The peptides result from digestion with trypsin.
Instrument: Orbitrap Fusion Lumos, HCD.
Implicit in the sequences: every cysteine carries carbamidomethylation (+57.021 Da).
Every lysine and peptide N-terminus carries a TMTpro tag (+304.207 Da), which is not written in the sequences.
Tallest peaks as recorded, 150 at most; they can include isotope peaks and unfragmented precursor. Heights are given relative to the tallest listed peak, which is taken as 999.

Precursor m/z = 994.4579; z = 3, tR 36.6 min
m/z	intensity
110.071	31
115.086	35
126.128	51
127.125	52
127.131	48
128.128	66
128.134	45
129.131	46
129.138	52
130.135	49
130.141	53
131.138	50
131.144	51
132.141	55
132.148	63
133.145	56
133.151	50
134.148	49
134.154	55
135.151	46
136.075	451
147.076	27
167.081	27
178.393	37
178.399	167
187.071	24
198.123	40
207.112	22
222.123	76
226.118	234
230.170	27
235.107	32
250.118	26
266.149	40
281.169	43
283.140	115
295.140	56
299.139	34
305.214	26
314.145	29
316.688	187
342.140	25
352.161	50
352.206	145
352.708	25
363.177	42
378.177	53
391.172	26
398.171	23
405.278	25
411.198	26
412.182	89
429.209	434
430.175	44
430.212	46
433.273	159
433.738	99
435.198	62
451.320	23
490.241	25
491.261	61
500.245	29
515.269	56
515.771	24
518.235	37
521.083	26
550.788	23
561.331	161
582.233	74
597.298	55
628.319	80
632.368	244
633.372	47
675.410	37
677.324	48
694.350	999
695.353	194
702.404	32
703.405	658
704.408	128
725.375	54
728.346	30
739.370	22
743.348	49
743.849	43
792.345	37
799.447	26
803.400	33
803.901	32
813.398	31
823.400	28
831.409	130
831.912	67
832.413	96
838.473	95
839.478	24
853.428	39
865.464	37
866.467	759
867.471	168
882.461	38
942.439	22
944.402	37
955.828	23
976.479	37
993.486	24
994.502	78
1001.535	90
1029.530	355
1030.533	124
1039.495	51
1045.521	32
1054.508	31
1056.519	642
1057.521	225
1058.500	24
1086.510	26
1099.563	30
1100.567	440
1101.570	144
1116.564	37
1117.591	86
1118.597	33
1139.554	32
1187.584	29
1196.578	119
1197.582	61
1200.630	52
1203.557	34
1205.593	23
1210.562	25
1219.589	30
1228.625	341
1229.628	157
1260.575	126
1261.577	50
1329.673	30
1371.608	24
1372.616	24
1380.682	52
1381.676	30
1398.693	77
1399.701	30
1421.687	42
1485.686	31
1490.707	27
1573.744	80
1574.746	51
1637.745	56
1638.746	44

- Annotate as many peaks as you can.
  110.071 imm H | 126.128 reporter | 127.125 reporter | 127.131 reporter | 128.128 reporter | 128.134 reporter | 129.131 reporter | 129.138 reporter | 130.135 reporter | 130.141 reporter | 131.138 reporter | 131.144 reporter | 132.141 reporter | 132.148 reporter | 133.145 reporter | 133.151 reporter | 134.148 reporter | 134.154 reporter | 135.151 reporter | 136.075 imm Y | 147.076 y1 | 187.071 y2-NH3 | 198.123 int(PQ-CO) | 207.112 int(AY-CO) | 226.118 int(PQ) | 235.107 int(AY) | 266.149 int(PPA) | 283.140 int(PQG) | 305.214 whole tag | 314.145 y3-H2O | 363.177 int(PQH) | 398.171 int(AYY) | 405.278 a1 | 411.198 y4-H2O | 412.182 y4-NH3 | 429.209 y4 | 430.175 int(PQGM(+15.99)) | 430.212 y4+i | 433.273 b1 | 491.261 int(PPAPQ) | 500.245 y5 | 561.331 b2 | 597.298 y6 | 628.319 int(PQHPPA) | 632.368 b3 | 633.372 b3+i | 675.410 a4 | 677.324 y7-NH3 | 694.350 y7 | 695.353 y7+i | 703.405 b4 | 704.408 b4+i | 743.348 y14^2 | 743.849 y14^2+i | 831.409 y8 | 832.413 y8+i | 838.473 a5 | 839.478 a5+i | 866.467 b5 | 867.471 b5+i | 942.439 y9-NH3 | 1001.535 a6 | 1029.530 b6 | 1030.533 b6+i | 1039.495 y10-NH3 | 1056.519 y10 | 1057.521 y10+i | 1100.567 b7 | 1101.570 b7+i | 1139.554 y11-CH4SO | 1196.578 y12-CH4SO | 1197.582 y12-CH4SO+i | 1200.630 a8 | 1203.557 y11 | 1228.625 b8 | 1229.628 b8+i | 1260.575 y12 | 1261.577 y12+i | 1329.673 b9 | 1371.608 y13-NH3 | 1372.616 y13-NH3+i | 1398.693 b10-H3PO4 | 1399.701 b10-H3PO4+i | 1421.687 y14-CH4SO | 1485.686 y14

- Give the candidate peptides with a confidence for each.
  QQAAYYAQTS(+79.97)PQGM(+15.99)PQHPPAPQGQ (0.98)

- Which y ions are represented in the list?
  y1, y4, y5, y6, y7, y8, y10, y11, y12 and y14.

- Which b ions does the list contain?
  b1, b2, b3, b4, b5, b6, b7, b8 and b9.

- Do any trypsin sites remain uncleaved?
  No.